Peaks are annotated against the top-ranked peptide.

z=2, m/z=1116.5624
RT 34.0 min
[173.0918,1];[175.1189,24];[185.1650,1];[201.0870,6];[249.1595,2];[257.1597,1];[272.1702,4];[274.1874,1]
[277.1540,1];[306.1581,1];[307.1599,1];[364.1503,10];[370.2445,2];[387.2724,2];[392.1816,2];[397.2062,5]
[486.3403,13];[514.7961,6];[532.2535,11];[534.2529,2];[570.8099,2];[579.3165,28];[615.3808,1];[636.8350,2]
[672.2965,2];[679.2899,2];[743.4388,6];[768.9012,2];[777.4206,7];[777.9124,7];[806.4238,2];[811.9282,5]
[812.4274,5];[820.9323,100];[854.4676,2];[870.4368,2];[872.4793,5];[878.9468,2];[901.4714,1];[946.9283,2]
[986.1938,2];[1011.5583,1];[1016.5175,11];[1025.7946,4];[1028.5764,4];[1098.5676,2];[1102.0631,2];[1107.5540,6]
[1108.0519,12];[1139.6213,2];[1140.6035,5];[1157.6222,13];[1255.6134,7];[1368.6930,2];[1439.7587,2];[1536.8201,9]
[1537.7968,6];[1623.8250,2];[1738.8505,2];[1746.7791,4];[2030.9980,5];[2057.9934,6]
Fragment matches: 175.12 -> y(1)+ +R | 274.19 -> y(2)+ +V | 387.27 -> y(3)+ +L | 486.34 -> y(4)+ +V | 615.38 -> y(5)+ +E | 743.44 -> y(6)+ +Q | 872.48 -> y(7)+ +E | 1028.58 -> y(8)+ +R | 1157.62 -> y(9)+ +E | 579.32 -> y(9)++ | 636.84 -> y(10)++ +D | 777.42 -> y(13)++ +PAI | 820.93 -> y(14)++ +S | 1016.52 -> y(17)++ +YLD | 201.09 -> b(2)+ +AE | 364.15 -> b(3)+ +Y | 679.29 -> b(6)+ +LDS | 1746.78 -> b(15)+ | 2057.99 -> b(18)+ +VLV | 257.16 -> y(2)-NH3+ | 370.24 -> y(3)-NH3+ | 854.47 -> y(7)-H2O+ | 1011.56 -> y(8)-NH3+ | 1139.62 -> y(9)-H2O+ | 1140.60 -> y(9)-NH3+ | 570.81 -> y(9)-NH3++ | 1255.61 -> y(10)-NH3+ | 1368.69 -> y(11)-NH3+ | 1439.76 -> y(12)-NH3+ | 768.90 -> y(13)-NH3++ | 1623.83 -> y(14)-NH3+ | 811.93 -> y(14)-H2O++ | 812.43 -> y(14)-NH3++ | 1738.85 -> y(15)-NH3+ | 173.09 -> a(2)+ | 1107.55 -> prec-H2O++ | 1108.05 -> prec-NH3++ | 249.16 -> internal-YL-CO | 277.15 -> internal-YL | 392.18 -> internal-YLD | 397.21 -> internal-PAID
Rank 1: AEYLDSPAIDEREQEVLVR (confident)
Modified residues: none
Elemental formula: C96H154N26O35
Monoisotopic mass: 2231.1070 Da
Precursor error: +1.5 ppm
Share of listed intensity explained: 81%
Bonds covered: 14 of 18
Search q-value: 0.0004
Stretches of unproven order: A1-E2, L4-D5, P7-I9

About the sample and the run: Organism(s): Salmonella enterica subsp. enterica serovar Cerro. Experimental condition: strain: Cerro 87; material: cell lysate pull-down; medium: LB; treatment: PT-modified DNA probe B12 pull-down. The proteins underwent trypsin digestion. Measurements were performed with Q Exactive as the instrument.